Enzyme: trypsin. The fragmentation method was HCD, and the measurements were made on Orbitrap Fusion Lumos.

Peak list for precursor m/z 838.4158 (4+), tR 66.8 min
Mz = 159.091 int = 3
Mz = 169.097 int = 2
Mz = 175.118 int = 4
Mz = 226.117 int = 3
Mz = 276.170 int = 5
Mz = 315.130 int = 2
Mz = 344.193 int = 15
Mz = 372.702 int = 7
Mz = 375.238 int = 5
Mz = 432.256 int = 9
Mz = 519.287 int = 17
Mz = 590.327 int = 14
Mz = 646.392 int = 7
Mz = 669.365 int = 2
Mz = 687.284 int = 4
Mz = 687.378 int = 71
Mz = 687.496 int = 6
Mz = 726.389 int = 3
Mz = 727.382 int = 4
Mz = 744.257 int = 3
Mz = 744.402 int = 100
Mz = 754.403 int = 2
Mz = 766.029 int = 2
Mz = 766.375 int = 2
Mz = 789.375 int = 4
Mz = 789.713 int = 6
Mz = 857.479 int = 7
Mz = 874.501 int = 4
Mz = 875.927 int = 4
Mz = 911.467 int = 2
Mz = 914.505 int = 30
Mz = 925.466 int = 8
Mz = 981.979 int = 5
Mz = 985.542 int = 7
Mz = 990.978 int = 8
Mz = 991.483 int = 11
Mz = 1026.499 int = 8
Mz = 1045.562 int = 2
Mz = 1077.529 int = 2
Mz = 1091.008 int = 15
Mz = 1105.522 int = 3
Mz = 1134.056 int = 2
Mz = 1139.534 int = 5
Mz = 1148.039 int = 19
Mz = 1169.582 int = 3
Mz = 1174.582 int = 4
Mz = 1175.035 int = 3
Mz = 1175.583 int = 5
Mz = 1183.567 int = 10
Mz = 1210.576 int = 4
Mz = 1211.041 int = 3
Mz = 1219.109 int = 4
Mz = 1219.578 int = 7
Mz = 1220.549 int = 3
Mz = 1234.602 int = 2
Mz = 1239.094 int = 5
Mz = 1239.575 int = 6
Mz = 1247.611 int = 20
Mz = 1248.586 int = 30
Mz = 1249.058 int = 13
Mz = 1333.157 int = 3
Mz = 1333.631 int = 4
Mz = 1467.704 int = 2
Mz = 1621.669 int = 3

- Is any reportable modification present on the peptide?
  Modifications to report: none.

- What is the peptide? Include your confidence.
  FKVTGLVEGNEYEFHVMAENAAGIGPASGISR (confidence 99%)

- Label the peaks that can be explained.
  * 744.402 = y8
* 687.378 = y7
* 914.505 = y10
* 1148.039 = b20++
* 519.287 = y5
* 344.193 = y7++
* 1091.008 = b19++
* 590.327 = y6
* 991.483 = b17++ 13C
* 1183.567 = b21++
* 432.256 = y4
* 990.978 = b17++
* 1026.499 = b18++
* 925.466 = b16++
* 372.702 = y8++
* 857.479 = y9
* 985.542 = y11
* 646.392 = b6
* 789.713 = b21+++ 13C
* 276.170 = b2
* 981.979 = b17-H2O++
* 1239.094 = y24++
* 375.238 = b3
* 1139.534 = b20-NH3++
* 875.927 = b15++
* 874.501 = b8
* 1210.576 = y23++
* 175.118 = y1
* 789.375 = b21+++
* 727.382 = y8-NH3
* 1175.035 = b21-NH3++
* 226.117 = internal GPA
* 726.389 = y8-H2O
* 669.365 = y7-H2O
* 169.097 = internal PA
* 1045.562 = b10
* 315.130 = internal AEN